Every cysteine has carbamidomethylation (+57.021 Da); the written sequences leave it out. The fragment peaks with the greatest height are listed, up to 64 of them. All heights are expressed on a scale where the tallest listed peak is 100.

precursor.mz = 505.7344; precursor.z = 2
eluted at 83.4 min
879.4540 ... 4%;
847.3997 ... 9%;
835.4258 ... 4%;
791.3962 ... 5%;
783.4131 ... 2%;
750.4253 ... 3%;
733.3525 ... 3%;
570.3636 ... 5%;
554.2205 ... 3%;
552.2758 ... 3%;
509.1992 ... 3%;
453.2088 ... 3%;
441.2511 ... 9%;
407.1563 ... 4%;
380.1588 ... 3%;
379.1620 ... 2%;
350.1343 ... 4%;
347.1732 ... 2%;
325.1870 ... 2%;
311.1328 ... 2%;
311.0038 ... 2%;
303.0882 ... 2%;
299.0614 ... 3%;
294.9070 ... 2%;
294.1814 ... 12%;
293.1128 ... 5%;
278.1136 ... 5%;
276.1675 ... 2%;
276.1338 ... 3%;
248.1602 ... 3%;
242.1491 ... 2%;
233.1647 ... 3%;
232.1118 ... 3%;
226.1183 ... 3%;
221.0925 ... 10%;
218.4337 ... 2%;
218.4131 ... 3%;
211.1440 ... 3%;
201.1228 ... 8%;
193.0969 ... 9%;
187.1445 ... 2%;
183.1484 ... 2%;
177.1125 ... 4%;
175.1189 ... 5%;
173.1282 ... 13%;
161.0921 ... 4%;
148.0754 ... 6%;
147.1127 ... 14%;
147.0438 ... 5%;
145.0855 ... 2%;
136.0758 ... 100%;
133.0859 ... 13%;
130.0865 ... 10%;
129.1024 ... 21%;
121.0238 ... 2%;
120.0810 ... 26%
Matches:
#1 YGGYEFFK (prob. 99%)
Error: -0.3 ppm; Explained intensity: 62%; Observed mass: 1009.454 Da
Ions assigned: y1 at 147.1127, y2 at 294.1814, y3 at 441.2511, y5 at 733.3525, y7 at 847.3997, b2 at 221.0925, b3 at 278.1136, y1-H2O at 129.1024, y1-NH3 at 130.0865, y4-H2O at 552.2758, a2 at 193.0969, int(YE) at 293.1128, int(GYE) at 350.1343, int(GGYE) at 407.1563, immonium F at 120.0810, immonium Y at 136.0758

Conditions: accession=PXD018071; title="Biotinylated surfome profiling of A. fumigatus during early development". Sampled organism(s): Aspergillus fumigatus CEA10. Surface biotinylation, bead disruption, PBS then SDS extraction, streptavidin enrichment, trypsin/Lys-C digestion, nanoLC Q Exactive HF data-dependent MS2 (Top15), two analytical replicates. Conditions of this sample: strain: CEA10; extract: SDS buffer extract. Proteolysis: trypsin. Instrument = Q Exactive HF.